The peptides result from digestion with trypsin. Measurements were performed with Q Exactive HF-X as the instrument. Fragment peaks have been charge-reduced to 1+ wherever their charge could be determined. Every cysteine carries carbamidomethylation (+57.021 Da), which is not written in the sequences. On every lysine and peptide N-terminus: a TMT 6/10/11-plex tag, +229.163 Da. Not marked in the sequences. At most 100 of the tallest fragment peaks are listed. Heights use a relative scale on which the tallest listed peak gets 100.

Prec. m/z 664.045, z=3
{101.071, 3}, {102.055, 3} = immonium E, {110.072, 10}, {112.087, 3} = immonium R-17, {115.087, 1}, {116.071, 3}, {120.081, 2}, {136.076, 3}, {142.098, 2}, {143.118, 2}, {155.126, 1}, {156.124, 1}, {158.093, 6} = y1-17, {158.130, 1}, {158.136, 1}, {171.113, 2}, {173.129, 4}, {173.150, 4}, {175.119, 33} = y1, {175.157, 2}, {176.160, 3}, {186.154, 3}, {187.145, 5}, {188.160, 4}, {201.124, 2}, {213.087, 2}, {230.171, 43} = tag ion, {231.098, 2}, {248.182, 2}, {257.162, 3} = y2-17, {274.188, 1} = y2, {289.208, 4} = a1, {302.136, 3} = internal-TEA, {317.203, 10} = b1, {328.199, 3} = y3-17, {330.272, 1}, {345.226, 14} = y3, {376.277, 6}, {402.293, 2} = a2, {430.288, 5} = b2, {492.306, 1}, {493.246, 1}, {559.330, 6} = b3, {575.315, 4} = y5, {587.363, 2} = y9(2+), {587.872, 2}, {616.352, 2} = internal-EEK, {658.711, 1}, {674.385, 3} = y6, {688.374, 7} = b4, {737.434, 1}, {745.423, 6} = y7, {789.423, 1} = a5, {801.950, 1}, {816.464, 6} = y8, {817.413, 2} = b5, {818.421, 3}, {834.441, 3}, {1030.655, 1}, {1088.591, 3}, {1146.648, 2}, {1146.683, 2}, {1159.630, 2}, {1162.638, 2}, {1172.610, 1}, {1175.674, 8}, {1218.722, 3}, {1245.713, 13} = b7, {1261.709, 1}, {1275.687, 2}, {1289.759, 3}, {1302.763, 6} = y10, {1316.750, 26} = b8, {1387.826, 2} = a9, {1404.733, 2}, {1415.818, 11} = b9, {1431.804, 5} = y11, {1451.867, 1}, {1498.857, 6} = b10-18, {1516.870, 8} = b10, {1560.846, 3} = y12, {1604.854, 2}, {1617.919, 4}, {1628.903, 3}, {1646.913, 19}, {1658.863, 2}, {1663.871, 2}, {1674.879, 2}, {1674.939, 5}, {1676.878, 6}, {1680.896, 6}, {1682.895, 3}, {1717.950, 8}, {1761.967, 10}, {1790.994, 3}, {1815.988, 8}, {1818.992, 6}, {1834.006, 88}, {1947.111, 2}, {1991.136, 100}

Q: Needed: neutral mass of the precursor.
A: First m/z − 1.00728, then × 3: 1989.113 Da.

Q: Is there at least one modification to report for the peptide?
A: Modifications to report: none.

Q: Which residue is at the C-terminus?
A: Arginine (R)

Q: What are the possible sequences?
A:
#1 SLEEEKAAVTEAVR, probability 99%